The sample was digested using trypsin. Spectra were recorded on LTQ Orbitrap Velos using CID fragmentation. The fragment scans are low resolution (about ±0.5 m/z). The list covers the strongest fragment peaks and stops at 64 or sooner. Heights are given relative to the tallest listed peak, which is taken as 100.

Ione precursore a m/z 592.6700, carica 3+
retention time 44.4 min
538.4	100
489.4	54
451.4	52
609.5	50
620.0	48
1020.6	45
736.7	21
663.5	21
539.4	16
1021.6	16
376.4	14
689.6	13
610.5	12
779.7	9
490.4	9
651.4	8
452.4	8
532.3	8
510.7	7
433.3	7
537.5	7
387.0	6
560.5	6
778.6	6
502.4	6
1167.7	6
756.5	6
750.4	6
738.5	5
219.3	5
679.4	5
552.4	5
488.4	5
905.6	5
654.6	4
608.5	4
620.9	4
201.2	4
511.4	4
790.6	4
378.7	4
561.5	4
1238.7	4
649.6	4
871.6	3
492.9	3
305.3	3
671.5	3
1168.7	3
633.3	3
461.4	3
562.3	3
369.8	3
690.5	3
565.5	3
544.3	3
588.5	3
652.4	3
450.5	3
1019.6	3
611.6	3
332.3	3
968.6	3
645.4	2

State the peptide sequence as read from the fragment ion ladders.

Precursor: m/z 592.6700; charge: 3+; neutral mass: 1774.988 Da.

y-ion ladder, read starting at the C-terminus, from H2O plus a proton (19.018):
y1 451.4: +432.4 = K(+304.21)
y2 538.4: +87.0 = S
y3 609.5: +71.1 = A
y4 756.5: +147.0 = F
y5 871.6: +115.1 = D
The gap from the last y ion to the whole peptide (MH+) is 904.4, which corresponds to residues left unassigned

b series, N-terminal end first, starting from the mass of a proton (1.007):
b1 376.4: +375.4 = A with the terminal +304.21
b2 489.4: +113.0 = L/I
b3 588.5: +99.1 = V
b4 689.6: +101.1 = T
b5 790.6: +101.0 = T
b6 905.6: +115.0 = D
b7 1020.6: +115.0 = D
b8 1167.7: +147.1 = F
b9 1238.7: +71.0 = A
Last b ion to whole peptide (MH+, less water): 519.3 = perhaps K(+304.21) + S (order unknown)

The match is the peptide (itraq8)-AIVTTDDFASK(itraq8). Its calculated mass is 1774.993 Da. Telling L from I takes more than these masses.

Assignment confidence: confident
Ions assigned:
305.3: y3++
376.4: b1
451.4: y1
452.4: y1 isotope
461.4: a2
489.4: b2
490.4: b2 isotope
538.4: y2
539.4: y2 isotope
544.3: y7++
560.5: a3
588.5: b3
609.5: y3
610.5: y3 isotope
620.0: b9++
663.5: b10++
671.5: b4-H2O
689.6: b4
690.5: b4 isotope
738.5: y4-H2O
756.5: y4
790.6: b5
871.6: y5
905.6: b6
968.6: y6-H2O
1020.6: b7
1021.6: b7 isotope
1167.7: b8
1168.7: b8 isotope
1238.7: b9